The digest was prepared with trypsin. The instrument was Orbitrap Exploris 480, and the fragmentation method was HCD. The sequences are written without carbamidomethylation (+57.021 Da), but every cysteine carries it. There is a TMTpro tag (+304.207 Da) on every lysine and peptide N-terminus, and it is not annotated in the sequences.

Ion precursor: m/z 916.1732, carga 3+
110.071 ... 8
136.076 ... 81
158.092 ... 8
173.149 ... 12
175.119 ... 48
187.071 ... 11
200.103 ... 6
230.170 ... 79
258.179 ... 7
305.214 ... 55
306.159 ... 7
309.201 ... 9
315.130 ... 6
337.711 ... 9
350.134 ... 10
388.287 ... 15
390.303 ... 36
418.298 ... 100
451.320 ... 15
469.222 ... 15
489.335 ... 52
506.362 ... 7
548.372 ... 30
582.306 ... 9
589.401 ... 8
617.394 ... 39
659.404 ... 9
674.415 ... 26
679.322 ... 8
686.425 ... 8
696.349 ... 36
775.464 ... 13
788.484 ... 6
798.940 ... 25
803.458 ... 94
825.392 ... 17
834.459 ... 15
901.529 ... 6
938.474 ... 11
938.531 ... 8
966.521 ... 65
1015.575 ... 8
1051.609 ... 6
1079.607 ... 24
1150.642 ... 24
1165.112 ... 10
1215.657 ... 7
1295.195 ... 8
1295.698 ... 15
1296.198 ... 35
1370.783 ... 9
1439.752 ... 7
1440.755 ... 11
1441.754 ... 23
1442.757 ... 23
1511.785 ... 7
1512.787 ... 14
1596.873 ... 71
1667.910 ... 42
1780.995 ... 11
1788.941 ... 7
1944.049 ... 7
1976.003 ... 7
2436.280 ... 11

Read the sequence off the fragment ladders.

The precursor, m/z 916.1732 with charge state 3+, has neutral mass 2745.498 Da.

y ions read from the C-terminal end; the starting point is water plus a proton (19.018):
y1 175.119: +156.101 = R
y2 306.159: +131.040 = M
y3 469.222: +163.063 = Y
y4 582.306: +113.084 = L/I
y5 696.349: +114.043 = N
y6 825.392: +129.043 = E
y7 938.474: +113.082 = L/I
y8 1370.783: +432.309 = K(+304.21)
y10 1596.873: +226.090 = a gap (could be E + P, in either order)
y11 1667.910: +71.037 = A
y12 1780.995: +113.085 = L/I
y13 1944.049: +163.054 = Y
What remains between the final y ion and the whole peptide (MH+)? 802.46 = a gap, left open

b series, read from the N-terminus, beginning at a proton (1.007):
b1 418.298: +417.291 = L/I with the terminal +304.21
b2 489.335: +71.037 = A
b3 617.394: +128.059 = Q
b4 674.415: +57.021 = G
b5 803.458: +129.043 = E
b6 966.521: +163.063 = Y
b7 1079.607: +113.086 = L/I
b8 1150.642: +71.035 = A

Sequence with mass gaps: LAQGEYLA<226.090>KLENLYMR. Any L could be I.

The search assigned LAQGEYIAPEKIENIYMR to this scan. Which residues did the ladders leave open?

226.090 = PE (calculated 226.095)
Total: 2745.502 Da calculated, 2745.498 Da from the precursor.

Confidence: firm, 99%
Ions assigned:
136.076	Imm-Y
158.092	y1-NH3+
175.119	y1+
187.071	int(GE)
200.103	int(AQ)
305.214	cleaved tag
306.159	y2+
315.130	int(QGE)
350.134	int(GEY)
390.303	a1+
418.298	b1+
469.222	y3+
489.335	b2+
582.306	y4+
589.401	a3+
617.394	b3+
659.404	int(PEK)
674.415	b4+
679.322	y5-NH3+
696.349	y5+
775.464	a5+
798.940	y10++
803.458	b5+
825.392	y6+
834.459	y11++
901.529	int(PEKIE)
938.474	y7+
938.531	a6+
966.521	b6+
1015.575	int(PEKIEN)
1051.609	a7+
1079.607	b7+
1150.642	b8+
1165.112	y17++
1370.783	y8+
1596.873	y10+
1667.910	y11+
1780.995	y12+
1944.049	y13+